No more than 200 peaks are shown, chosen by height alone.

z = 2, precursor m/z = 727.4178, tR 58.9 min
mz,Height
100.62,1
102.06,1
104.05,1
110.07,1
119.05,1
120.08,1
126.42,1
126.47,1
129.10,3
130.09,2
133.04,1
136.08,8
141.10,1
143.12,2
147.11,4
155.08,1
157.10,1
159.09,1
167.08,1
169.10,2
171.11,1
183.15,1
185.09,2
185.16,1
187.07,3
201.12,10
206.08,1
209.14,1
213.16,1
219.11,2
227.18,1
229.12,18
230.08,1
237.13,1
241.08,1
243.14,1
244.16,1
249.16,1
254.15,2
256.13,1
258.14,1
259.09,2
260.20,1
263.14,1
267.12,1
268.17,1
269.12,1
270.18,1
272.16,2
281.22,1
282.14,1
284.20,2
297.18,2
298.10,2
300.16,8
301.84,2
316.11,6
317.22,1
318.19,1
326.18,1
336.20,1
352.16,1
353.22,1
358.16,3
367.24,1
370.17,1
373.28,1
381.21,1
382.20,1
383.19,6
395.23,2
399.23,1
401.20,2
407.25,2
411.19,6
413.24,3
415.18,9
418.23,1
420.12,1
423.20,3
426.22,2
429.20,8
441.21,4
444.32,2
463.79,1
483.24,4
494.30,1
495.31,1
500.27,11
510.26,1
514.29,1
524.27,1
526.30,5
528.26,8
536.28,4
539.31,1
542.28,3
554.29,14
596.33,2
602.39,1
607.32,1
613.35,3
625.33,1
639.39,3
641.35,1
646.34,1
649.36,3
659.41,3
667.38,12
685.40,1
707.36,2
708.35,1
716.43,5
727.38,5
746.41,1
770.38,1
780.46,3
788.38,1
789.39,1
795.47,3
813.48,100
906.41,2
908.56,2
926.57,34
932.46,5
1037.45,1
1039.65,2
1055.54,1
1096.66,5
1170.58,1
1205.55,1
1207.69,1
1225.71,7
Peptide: VEEGILPGGGTALIK
Chance of being right: 0.99
Modifications: none
Elemental formula: C65H112N16O21
Calculated monoisotopic mass: 1452.8188 Da
Mass error: +1.5 ppm
Matched intensity: 64%
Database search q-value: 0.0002
Source protein: Heat shock protein 60 (SMACR_02337, A0A8S8ZTK5)
Residues: 431-445
Measured neutral mass: 1452.821 Da
Peptide ends: one end was not made by the enzyme
Peaks accounted for:
147.11	y1
260.20	y2
373.28	y3
444.32	y4
602.39	y6
659.41	y7
716.43	y8
813.48	y9
407.25	y9(2+)
926.57	y10
463.79	y10(2+)
1039.65	y11
1096.66	y12
1225.71	y13
613.35	y13(2+)
229.12	b2
358.16	b3
415.18	b4
528.26	b5
641.35	b6
129.10	y1-H2O
130.09	y1-NH3
795.47	y9-H2O
908.56	y10-H2O
1207.69	y13-H2O
510.26	b5-H2O
201.12	a2
500.27	a5
143.12	GI-CO internal
155.08	PG internal
171.11	GI internal
187.07	EG internal
227.18	IL internal
241.08	EE-H2O internal
259.09	EE internal
268.17	LPG internal
269.12	PGGG internal
282.14	EGI-H2O internal
284.20	GIL internal
298.10	EEG-H2O internal
300.16	EGI internal
316.11	EEG internal
370.17	PGGGT internal
413.24	EGIL internal
429.20	EEGI internal
441.21	PGGGTA internal
102.06	immonium E

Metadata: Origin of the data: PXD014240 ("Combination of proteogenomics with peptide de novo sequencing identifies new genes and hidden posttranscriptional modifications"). The sample originates from Sordaria macrospora. Sample details: strain: R19027 (wild type); genotype: wild type; genome: PRJNA391581; material: mycelium; time: 7 days; medium: BMM liquid medium; method: trypsin digestion, pH 8. The peptides come from proteins digested with trypsin.